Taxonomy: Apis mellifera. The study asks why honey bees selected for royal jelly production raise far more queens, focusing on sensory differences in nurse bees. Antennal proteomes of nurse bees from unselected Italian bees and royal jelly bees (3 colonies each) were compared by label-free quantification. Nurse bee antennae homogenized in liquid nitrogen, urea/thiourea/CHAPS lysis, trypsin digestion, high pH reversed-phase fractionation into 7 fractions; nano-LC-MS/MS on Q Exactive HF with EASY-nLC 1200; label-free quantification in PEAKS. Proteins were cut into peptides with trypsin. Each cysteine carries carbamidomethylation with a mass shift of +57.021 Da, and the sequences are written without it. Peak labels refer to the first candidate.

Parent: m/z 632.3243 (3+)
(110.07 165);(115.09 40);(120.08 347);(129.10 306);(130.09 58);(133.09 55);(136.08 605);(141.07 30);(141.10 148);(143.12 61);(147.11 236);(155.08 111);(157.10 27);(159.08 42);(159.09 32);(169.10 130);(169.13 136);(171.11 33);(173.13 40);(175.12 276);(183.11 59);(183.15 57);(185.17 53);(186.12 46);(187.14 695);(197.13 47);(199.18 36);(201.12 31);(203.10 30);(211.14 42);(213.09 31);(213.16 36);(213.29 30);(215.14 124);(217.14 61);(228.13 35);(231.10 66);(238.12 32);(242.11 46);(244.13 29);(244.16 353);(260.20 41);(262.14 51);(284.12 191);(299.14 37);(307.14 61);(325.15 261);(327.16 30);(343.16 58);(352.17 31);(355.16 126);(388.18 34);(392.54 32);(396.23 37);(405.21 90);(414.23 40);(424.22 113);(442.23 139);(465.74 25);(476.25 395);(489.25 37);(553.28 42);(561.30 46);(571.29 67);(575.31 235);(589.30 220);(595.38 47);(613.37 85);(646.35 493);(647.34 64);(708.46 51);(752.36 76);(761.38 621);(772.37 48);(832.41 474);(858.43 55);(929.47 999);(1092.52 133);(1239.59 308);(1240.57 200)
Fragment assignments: 929.47 (y9), 187.14 (a2), 761.38 (y7), 136.08 (Imm-Y), 646.35 (y6), 832.41 (y8), 476.25 (y4), 120.08 (Imm-F), 1239.59 (y11), 175.12 (y1), 575.31 (y5), 589.30 (internal PGSTVF), 284.12 (internal PAD), 141.10 (internal PA-CO), 1092.52 (y10), 169.10 (internal PA), 355.16 (internal PADA), 215.14 (b2), 155.08 (internal PG), 405.21 (y3), 231.10 (internal TE), 143.12 (internal AV-CO), 183.11 (internal TV-H2O), 343.16 (internal PGST), 183.15 (internal IP-CO), 197.13 (b2-H2O), 242.11 (internal PGS), 211.14 (internal IP), 173.13 (internal TV-CO), 388.18 (y3-NH3), 171.11 (internal AV), 213.09 (internal TE-H2O), 201.12 (internal TV), 203.10 (internal TE-CO)
Ranking:
1) TIPGSTVFYPADAVATER (almost certain, 99%)
Modified residues: none | Calculated mass: 1893.9472 Da | Error: +2.0 ppm | Bonds covered: 11 of 17 | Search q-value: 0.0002 | Residues whose order the peaks leave open: T1-I2, P3-V7, T16-E17